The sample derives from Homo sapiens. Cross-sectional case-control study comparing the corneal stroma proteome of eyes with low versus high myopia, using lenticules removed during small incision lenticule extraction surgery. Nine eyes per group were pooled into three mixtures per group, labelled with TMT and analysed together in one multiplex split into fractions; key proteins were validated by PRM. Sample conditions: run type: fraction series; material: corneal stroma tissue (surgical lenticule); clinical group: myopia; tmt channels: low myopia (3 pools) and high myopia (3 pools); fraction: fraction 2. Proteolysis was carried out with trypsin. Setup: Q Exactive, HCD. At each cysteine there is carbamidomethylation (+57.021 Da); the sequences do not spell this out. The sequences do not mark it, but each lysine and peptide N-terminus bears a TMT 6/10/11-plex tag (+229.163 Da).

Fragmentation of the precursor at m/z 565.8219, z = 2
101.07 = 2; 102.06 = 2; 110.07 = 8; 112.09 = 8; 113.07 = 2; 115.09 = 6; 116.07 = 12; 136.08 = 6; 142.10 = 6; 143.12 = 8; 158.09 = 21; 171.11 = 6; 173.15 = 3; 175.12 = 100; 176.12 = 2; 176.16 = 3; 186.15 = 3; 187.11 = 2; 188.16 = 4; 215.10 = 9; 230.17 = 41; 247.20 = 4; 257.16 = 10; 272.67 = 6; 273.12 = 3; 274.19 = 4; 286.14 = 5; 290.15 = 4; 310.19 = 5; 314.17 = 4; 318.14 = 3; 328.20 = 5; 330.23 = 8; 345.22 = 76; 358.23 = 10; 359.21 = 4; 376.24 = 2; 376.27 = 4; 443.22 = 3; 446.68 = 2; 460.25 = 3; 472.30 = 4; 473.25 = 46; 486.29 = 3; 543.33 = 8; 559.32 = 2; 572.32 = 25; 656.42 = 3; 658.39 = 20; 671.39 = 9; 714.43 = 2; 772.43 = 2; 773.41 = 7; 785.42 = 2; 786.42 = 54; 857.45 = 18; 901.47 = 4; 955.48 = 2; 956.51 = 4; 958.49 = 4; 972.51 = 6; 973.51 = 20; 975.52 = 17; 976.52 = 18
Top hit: QDVVN(+0.98)AVR, secure
Formula: C45[13C]4H84N13[15N]O16
Share of listed intensity explained: 73%
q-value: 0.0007
Protein match: Collagen alpha-3(VI) chain (COL6A3, P12111)
Peak labels:
101.07 = 2 [imm(Q)]; 102.06 = 2 [none]; 110.07 = 8 [none]; 112.09 = 8 [imm(R-NH3)]; 113.07 = 2 [none]; 115.09 = 6 [none]; 116.07 = 12 [none]; 136.08 = 6 [none]; 142.10 = 6 [none]; 143.12 = 8 [int AV-CO]; 158.09 = 21 [y1-NH3]; 171.11 = 6 [int AV]; 173.15 = 3 [none]; 175.12 = 100 [y1]; 176.12 = 2 [none]; 176.16 = 3 [none]; 186.15 = 3 [none]; 187.11 = 2 [int DV-CO]; 188.16 = 4 [none]; 215.10 = 9 [int DV]; 230.17 = 41 [intact tag]; 247.20 = 4 [none]; 257.16 = 10 [y2-NH3]; 272.67 = 6 [none]; 273.12 = 3 [none]; 274.19 = 4 [y2]; 286.14 = 5 [int VN(+0.98)A]; 290.15 = 4 [none]; 310.19 = 5 [none]; 314.17 = 4 [int DVV]; 318.14 = 3 [none]; 328.20 = 5 [y3-NH3]; 330.23 = 8 [a1]; 345.22 = 76 [y3]; 358.23 = 10 [b1]; 359.21 = 4 [none]; 376.24 = 2 [none]; 376.27 = 4 [none]; 443.22 = 3 [y4-NH3]; 446.68 = 2 [none]; 460.25 = 3 [y4]; 472.30 = 4 [none]; 473.25 = 46 [b2]; 486.29 = 3 [none]; 543.33 = 8 [none]; 559.32 = 2 [y5]; 572.32 = 25 [b3]; 656.42 = 3 [none]; 658.39 = 20 [y6]; 671.39 = 9 [b4]; 714.43 = 2 [none]; 772.43 = 2 [none]; 773.41 = 7 [y7]; 785.42 = 2 [none]; 786.42 = 54 [b5]; 857.45 = 18 [b6]; 901.47 = 4 [none]; 955.48 = 2 [none]; 956.51 = 4 [none]; 958.49 = 4 [none]; 972.51 = 6 [none]; 973.51 = 20 [none]; 975.52 = 17 [none]; 976.52 = 18 [none]